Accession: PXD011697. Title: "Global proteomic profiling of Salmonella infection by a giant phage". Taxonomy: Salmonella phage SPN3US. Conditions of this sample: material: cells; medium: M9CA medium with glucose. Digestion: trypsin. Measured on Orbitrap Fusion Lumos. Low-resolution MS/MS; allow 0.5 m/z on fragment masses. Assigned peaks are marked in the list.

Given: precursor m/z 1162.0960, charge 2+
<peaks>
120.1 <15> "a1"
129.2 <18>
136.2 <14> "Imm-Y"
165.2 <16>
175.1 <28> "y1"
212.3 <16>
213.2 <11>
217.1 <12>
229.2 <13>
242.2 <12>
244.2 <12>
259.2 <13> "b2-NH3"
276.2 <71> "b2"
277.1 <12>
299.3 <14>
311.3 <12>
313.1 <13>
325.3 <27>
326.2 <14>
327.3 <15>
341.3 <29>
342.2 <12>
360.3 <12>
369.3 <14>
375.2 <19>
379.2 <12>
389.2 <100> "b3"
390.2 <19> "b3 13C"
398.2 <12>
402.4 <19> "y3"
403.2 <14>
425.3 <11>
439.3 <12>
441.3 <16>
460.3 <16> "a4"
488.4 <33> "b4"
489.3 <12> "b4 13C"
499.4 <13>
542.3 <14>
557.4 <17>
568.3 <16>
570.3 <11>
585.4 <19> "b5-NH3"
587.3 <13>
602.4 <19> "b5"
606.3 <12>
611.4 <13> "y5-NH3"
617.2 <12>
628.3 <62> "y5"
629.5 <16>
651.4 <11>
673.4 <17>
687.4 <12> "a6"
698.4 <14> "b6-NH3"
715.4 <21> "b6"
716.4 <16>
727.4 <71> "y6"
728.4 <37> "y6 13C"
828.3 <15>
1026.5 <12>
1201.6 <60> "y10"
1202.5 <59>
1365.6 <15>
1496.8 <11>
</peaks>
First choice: M[+15.9949]QLVNLLMYPVYDVPEQVR, high
Mods: oxidation on M1
Formula: C105H167N25O30S2
Matched intensity: 50%
Cleavages seen: 10 of 18
Protein match: Uncharacterized protein (SPN3US_0031, G5DEC4)
Location: 1-19
Organism: Salmonella phage
Residues the ladder does not order: M1-Q2, L7-Y9, P10-D13, P15-E16, Q17-V18